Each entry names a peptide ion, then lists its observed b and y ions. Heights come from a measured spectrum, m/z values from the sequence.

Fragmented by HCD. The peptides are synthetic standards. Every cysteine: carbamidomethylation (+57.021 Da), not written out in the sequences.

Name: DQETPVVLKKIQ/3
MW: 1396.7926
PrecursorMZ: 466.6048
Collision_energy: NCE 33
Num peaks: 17
147.076 10 y1
244.093 36 b2
260.160 4 y2
315.221 6 y5^2
364.755 9 y6^2
373.135 4 b3
388.255 11 y3
414.289 7 y7^2
462.816 100 y8^2
474.183 3 b4
513.340 25 y9^2
516.350 12 y4
577.861 8 y10^2
629.434 12 y5
728.503 13 y6
827.571 3 y7
924.624 4 y8

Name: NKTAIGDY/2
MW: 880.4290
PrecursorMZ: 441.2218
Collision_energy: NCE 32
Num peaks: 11
182.081 100 y1
243.145 22 b2
297.108 18 y2
344.193 11 b3
354.130 4 y3
415.230 20 b4
467.214 3 y4
528.314 11 b5
585.336 4 b6
700.362 10 b7
767.393 4 y7

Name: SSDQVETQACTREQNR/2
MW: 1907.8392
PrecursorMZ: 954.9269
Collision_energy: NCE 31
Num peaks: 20
175.071 4 b2
175.119 18 y1
289.162 2 y2
290.098 3 b3
417.220 15 y3
418.157 19 b4
517.225 10 b5
517.743 2 y8^2
546.263 9 y4
581.773 4 y9^2
632.297 34 y10^2
646.268 5 b6
696.818 2 y11^2
746.352 6 y12^2
810.381 100 y13^2
867.895 7 y14^2
946.411 98 b9
1363.591 2 b12
1492.633 3 b13
1734.735 2 b15

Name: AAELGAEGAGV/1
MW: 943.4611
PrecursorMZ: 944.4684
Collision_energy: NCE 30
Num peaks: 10
143.081 31 b2
175.108 19 y2
272.124 100 b3
303.166 26 y4
385.208 30 b4
442.230 76 b5
513.267 69 b6
642.309 31 b7
673.352 34 y8
699.331 79 b8